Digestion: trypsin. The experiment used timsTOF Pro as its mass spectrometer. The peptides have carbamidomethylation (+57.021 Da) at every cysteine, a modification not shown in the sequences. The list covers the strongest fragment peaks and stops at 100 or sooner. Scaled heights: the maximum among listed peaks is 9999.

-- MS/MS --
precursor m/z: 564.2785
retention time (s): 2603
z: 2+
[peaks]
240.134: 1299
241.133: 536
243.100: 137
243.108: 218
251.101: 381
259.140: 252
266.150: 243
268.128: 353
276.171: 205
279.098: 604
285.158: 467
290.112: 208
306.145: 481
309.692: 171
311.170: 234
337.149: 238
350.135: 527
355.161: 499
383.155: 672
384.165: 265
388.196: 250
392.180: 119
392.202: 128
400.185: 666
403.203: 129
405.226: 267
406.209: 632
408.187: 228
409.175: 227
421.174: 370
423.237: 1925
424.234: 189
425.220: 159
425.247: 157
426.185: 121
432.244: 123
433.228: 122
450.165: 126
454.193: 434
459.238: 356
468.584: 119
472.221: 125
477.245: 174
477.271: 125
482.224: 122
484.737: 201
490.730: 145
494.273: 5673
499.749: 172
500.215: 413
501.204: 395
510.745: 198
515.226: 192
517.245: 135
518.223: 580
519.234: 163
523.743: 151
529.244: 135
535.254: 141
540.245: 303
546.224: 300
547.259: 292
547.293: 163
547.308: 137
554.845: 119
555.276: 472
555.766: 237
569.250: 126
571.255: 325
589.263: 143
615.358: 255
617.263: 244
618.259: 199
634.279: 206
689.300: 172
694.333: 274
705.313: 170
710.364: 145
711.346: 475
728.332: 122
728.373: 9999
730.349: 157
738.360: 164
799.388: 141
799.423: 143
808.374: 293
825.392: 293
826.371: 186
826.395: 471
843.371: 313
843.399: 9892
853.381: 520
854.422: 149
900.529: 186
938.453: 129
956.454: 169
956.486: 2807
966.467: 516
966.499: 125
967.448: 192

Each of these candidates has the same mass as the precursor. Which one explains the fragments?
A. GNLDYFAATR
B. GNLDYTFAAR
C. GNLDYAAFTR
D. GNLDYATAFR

Option C.

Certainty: 0.99
Labelled peaks:
728.373	y6
843.399	y7
494.273	y4
956.486	y8
423.237	y3
383.155	b4-NH3
400.185	b4
406.209	y3-NH3
279.098	internal DY
350.135	internal DYA
306.145	internal YAA
711.346	y6-NH3
555.276	parent-H2O++
285.158	b3
251.101	internal DY-CO
421.174	internal DYAA
268.128	b3-NH3
546.224	b5-NH3
825.392	y7-H2O
405.226	y3-H2O
259.140	y2-NH3
617.263	b6-NH3
555.766	parent-NH3++
634.279	b6
276.171	y2
826.371	y7-NH3
477.245	y4-NH3
705.313	b7
547.293	y5-H2O
710.364	y6-H2O
392.180	internal LDY